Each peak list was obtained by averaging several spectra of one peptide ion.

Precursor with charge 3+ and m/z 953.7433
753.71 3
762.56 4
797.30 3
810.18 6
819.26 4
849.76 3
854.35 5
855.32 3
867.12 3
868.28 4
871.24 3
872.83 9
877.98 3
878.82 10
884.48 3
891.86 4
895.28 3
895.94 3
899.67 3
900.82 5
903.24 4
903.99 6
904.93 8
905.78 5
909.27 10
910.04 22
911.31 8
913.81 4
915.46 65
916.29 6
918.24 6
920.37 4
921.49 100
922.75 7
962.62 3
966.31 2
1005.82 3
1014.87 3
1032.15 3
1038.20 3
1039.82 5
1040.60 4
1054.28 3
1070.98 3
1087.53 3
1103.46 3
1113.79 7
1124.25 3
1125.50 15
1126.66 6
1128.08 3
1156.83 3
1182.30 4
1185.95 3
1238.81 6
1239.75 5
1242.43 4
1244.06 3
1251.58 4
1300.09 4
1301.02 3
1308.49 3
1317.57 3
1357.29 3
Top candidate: KS(ph)SNHFMQSNENHIYNNSASDINK
Conf.: 0.55
Alternatives: KSS(ph)NHFMQSNENHIYNNSASDINK, 0.45
Assigned peaks under the best match: 872.83: b23-98^3, 911.31: y23^3, 921.49: prec-98^3, 1125.50: y10, 1126.66: y10 iso1

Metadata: Sampled organism(s): Plasmodium falciparum. Fragmentation used: CID. The fragment scans are low resolution (about ±0.5 m/z).